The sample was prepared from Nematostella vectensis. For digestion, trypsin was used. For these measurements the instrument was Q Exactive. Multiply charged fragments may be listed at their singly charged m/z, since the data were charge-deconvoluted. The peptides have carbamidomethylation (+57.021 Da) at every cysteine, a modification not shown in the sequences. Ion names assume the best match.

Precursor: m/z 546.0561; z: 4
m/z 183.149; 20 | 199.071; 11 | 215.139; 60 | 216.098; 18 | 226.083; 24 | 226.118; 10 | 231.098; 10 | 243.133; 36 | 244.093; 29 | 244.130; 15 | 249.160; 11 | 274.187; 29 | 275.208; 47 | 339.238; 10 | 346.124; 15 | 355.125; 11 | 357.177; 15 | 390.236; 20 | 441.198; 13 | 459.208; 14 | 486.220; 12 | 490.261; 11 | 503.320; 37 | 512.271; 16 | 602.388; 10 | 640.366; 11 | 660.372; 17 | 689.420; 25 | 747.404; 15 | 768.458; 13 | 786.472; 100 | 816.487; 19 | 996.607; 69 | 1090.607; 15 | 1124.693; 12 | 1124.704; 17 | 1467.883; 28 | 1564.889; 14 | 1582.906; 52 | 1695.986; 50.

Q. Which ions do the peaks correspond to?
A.
  275.21 y2
  390.24 y3
  503.32 y4
  602.39 y5
  689.42 y6
  786.47 y7
  996.61 y9
  1124.70 y10
  1467.88 y13
  1582.91 y14
  1695.99 y15
  243.13 b2
  357.18 b3
  486.22 b4
  768.46 y7-H2O
  1564.89 y14-H2O
  215.14 a2
  216.10 int(EN-CO)
  226.08 int(EN-H2O)
  231.10 int(TE)
  244.09 int(EN)
  244.13 int(DK)
  339.24 int(IKP)
  346.12 int(DTE)
  459.21 int(ELDT)
  512.27 int(PSVID)
  640.37 int(PSVIDK)

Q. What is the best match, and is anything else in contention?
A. IENELDTEIKPIPSVIDKK
Reliability: 0.99

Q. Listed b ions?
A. b2, b3 and b4.

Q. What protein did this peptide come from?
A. RNA helicase (NEMVEDRAFT_v1g167719, A7S8H2), residues 399 to 417.

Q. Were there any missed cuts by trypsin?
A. The sequence shows 1: after K18.

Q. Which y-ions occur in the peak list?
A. y2, y3, y4, y5, y6, y7, y9, y10, y13, y14 and y15.